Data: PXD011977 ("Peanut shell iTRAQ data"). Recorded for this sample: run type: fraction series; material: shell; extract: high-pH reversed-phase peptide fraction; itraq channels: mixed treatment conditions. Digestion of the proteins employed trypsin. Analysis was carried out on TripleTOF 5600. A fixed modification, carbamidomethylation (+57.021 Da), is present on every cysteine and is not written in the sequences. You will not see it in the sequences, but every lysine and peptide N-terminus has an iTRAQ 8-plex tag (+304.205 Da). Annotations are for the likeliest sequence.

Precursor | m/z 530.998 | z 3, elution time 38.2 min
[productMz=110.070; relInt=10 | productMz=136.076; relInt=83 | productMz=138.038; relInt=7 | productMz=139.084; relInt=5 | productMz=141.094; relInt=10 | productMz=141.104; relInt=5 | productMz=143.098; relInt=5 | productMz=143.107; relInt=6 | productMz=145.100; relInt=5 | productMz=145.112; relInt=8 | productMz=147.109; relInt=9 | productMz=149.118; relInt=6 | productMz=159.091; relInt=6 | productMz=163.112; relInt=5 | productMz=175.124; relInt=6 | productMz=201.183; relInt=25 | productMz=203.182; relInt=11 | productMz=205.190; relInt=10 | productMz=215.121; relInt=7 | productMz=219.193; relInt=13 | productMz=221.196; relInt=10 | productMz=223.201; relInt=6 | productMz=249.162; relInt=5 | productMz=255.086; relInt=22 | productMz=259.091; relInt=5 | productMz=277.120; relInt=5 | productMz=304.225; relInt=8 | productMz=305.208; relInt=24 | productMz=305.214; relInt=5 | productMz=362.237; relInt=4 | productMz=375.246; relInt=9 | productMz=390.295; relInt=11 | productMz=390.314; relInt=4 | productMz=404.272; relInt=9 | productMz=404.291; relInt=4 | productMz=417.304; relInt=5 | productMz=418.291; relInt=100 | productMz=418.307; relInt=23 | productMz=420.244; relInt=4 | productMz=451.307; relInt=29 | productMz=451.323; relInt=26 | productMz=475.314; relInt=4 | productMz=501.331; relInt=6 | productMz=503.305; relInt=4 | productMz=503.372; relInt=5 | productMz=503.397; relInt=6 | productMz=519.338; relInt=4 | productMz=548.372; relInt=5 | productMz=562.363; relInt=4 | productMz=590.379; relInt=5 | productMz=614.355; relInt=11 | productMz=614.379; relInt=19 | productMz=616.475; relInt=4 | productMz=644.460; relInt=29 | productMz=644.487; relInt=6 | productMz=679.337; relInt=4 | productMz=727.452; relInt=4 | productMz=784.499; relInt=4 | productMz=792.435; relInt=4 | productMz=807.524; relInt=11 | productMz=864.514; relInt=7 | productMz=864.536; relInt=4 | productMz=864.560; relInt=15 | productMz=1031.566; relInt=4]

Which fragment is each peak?
451.323 (y1 +K), 614.379 (y2 +Y), 727.452 (y3 +L), 784.499 (y4 +G), 418.291 (b1 +L), 644.460 (b3 +IL), 807.524 (b4 +Y), 864.560 (b5 +G), 390.295 (a1), 616.475 (a3), 136.076 (imm(Y)), 305.214 (cleaved tag)

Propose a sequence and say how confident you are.
LILYGLYK, 0.99

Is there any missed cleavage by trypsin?
No.